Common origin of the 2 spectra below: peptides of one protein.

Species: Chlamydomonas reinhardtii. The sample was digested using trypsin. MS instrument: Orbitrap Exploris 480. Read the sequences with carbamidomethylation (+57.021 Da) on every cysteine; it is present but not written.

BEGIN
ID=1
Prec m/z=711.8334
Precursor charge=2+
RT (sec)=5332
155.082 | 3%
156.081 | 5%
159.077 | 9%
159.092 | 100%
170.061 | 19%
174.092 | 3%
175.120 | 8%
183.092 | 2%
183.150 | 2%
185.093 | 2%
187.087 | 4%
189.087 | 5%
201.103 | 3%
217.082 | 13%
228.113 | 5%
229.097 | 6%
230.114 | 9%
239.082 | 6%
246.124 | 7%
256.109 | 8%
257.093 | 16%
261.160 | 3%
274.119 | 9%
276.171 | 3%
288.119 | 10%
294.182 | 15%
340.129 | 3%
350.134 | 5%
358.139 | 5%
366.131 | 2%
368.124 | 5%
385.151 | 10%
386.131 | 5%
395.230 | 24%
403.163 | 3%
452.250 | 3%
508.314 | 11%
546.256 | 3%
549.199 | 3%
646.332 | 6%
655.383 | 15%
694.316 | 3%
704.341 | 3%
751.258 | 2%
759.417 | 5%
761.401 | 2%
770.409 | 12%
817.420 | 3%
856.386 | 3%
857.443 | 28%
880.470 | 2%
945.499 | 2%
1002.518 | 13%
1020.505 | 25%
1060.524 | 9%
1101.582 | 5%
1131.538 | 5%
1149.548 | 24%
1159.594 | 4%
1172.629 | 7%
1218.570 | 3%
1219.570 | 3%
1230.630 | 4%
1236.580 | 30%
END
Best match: WSEYSDFLTFK - very strong, 99%
What each peak is: 159.092 is imm. W; 1236.580 is y_10; 857.443 is y_7; 1020.505 is y_8; 395.230 is y_3; 1149.548 is y_9; 294.182 is y_2; 655.383 is y_5; 217.082 is int. SE; 770.409 is y_6; 508.314 is y_4; 385.151 is b_3-H2O; 274.119 is b_2; 256.109 is b_2-H2O; 246.124 is a_2; 189.087 is int. SE-CO; 1131.538 is y_9-H2O; 350.134 is int. SDF; 403.163 is b_3; 1219.570 is y_10-H2O+i; 1218.570 is y_10-H2O; 261.160 is int. FL; 276.171 is y_2-H2O; 366.131 is int. YSD

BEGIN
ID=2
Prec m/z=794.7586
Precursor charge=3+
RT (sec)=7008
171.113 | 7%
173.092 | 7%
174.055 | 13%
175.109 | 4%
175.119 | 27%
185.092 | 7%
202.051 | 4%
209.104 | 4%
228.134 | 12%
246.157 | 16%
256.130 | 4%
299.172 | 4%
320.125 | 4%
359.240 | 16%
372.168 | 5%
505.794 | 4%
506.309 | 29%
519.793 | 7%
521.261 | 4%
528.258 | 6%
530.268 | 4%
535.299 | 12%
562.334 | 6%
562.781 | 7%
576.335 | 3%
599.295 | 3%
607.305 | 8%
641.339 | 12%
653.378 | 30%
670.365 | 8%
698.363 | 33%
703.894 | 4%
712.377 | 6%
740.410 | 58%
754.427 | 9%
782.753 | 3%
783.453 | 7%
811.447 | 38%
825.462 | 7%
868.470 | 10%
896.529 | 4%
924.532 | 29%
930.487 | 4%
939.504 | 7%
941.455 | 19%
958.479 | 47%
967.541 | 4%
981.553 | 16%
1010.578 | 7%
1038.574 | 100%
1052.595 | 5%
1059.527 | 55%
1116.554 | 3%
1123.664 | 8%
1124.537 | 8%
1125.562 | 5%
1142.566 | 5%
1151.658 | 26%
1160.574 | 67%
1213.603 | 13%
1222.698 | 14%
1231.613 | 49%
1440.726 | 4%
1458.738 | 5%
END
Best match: AVGVAHYLLGGIATTW(diox)SFFLAR - strong, 90%
What each peak is: 1038.574 is b_11; 1160.574 is y_9; 740.410 is y_6; 1059.527 is y_8; 1231.613 is y_10; 958.479 is y_7; 811.447 is b_8; 698.363 is b_7; 653.378 is y_5; 506.309 is y_4; 924.532 is b_9; 175.119 is y_1; 1151.658 is b_12; 941.455 is y_7-NH3; 981.553 is b_10; 359.240 is y_3; 246.157 is y_2; 1222.698 is b_13; 1213.603 is y_10-H2O; 228.134 is b_3; 535.299 is b_6; 670.365 is a_7; 607.305 is y_10-H2O(2+); 1123.664 is a_12; 171.113 is b_2; 1010.578 is a_11; 783.453 is a_8; 519.793 is b_11(2+); 173.092 is int. AT; 1458.738 is y_13; 1142.566 is y_9-H2O; 372.168 is int. AHY; 1440.726 is y_13-H2O; 209.104 is int. AH; 299.172 is int. GGIA; 530.268 is y_8(2+); 521.261 is y_8-H2O(2+); 320.125 is int. TW(diox); 703.894 is b_15-H2O(2+); 576.335 is b_12(2+)

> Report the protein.
Photosystem I P700 chlorophyll a apoprotein A1 (psaA, P12154).

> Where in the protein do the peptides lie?
WSEYSDFLTFK (269-279), AVGVAHYLLGGIATTWSFFLAR (725-746).

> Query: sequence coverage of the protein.
Residue count: 33 covered of 751 total (4%).